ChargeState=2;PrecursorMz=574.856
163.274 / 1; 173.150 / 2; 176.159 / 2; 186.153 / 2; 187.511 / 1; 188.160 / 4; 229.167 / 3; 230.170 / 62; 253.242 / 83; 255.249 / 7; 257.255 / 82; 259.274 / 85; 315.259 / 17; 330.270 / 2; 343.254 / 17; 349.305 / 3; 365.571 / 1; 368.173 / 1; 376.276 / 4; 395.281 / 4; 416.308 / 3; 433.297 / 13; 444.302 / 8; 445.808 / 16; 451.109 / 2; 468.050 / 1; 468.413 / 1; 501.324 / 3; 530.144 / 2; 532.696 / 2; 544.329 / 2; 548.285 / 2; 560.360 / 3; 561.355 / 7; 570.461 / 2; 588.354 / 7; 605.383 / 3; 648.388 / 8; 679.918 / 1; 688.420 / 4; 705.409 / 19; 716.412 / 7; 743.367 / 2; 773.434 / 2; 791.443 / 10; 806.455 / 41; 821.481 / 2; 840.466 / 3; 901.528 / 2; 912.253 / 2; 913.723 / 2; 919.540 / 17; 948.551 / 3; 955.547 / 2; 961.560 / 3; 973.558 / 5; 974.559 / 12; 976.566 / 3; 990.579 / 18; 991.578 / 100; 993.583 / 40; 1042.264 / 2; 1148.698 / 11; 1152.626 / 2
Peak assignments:
| m/z | ion |
|---|---|
| 376.276 | y1+ +K[TMT6plex] |
| 433.297 | y2+ +G |
| 561.355 | y3+ +Q |
| 648.388 | y4+ +S |
| 705.409 | y5+ +G |
| 806.455 | y6+ +T |
| 343.254 | b1+ +[TMT6plex]-L |
| 444.302 | b2+ +T |
| 501.324 | b3+ +G |
| 588.354 | b4+ +S |
| 716.412 | b5+ +Q |
| 773.434 | b6+ +G |
| 544.329 | y3-NH3+ |
| 315.259 | a1+ |
| 416.308 | a2+ |
| 560.360 | a4+ |
| 688.420 | a5+ |
| 1148.698 | prec+ |
| 230.170 | tag ion |
Candidate sequences:
  [TMT6plex]-LTGSQGK[TMT6plex] | confident, 99%
Molecular formula: C44[13C]8H91N11[15N]2O15; Monoisotopic mass: 1147.6967 Da

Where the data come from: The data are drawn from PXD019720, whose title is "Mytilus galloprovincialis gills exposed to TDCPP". In terms of species, the sample is from Mytilus galloprovincialis. The sample: run type: fraction series; material: gills; mixed conditions: control, solvent control (acetone) and TDCPP 10 µg/L at 7 and 28 days; extract: high pH reversed-phase peptide fraction; fraction: fraction 6. Protein digestion was performed with trypsin. The experiment used LTQ Orbitrap Elite as its mass spectrometer.